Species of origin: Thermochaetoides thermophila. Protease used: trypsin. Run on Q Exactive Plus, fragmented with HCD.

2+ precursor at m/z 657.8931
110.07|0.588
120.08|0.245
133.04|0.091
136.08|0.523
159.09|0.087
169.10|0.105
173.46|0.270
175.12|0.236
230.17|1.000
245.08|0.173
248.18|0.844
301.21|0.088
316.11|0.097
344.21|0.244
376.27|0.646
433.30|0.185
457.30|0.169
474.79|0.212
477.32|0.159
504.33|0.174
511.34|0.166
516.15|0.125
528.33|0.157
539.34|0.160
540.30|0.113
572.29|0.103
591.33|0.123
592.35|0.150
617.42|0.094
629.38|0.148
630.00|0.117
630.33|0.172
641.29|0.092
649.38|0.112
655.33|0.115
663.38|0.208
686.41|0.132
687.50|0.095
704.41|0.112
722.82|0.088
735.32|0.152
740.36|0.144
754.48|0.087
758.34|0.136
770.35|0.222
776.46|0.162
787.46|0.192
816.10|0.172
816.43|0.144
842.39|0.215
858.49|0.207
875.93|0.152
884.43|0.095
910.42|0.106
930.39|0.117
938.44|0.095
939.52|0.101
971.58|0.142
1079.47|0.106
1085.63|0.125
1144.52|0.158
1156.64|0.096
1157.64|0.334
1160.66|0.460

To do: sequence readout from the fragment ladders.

The precursor sits at m/z 657.8931 with charge 2+, so the neutral mass is 1313.772 Da.

y series, reading in from the C-terminus, initial value water plus a proton (19.018):
y1 376.27: +357.25 = K(+229.16)
y2 539.34: +163.07 = Y
y3 686.41: +147.07 = F
y4 787.46: +101.05 = T
y5 858.49: +71.03 = A
y6 971.58: +113.09 = L/I
Difference between MH+ and the last y ion: 343.20 = N with the terminal +229.16

The b ladder begins at 1.007 (a proton) and is read from the N-terminus:
b1 344.21: +343.20 = N with the terminal +229.16
b2 457.30: +113.09 = L/I
b3 528.33: +71.03 = A
b4 629.38: +101.05 = T
b5 776.46: +147.08 = F
b6 939.52: +163.06 = Y
Mass difference, last b ion to MH+ minus H2O: 357.25 = K(+229.16)

So the match is [+229.1629]-NLATFYK[+229.1629], and its mass works out to 1313.775 Da. The steps do not tell L from I, so the letters chosen there are not shown by the ladders.

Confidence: 0.99
Assignments: 120.08 -> immonium F, 136.08 -> immonium Y, 230.17 -> cleaved tag, 344.21 -> b1, 376.27 -> y1, 457.30 -> b2, 528.33 -> b3, 539.34 -> y2, 629.38 -> b4, 649.38 -> parent-NH3^2, 686.41 -> y3, 776.46 -> b5, 787.46 -> y4, 858.49 -> y5, 939.52 -> b6, 971.58 -> y6
Looks chimeric with: [+229.1629]-GEFSMEFSHYAPAPPHLQK[+229.1629], 4+, precursor 658.59. Ions: 504.33 -> y2, 617.42 -> y3, 754.48 -> y4, 910.42 -> b6, 1144.52 -> b8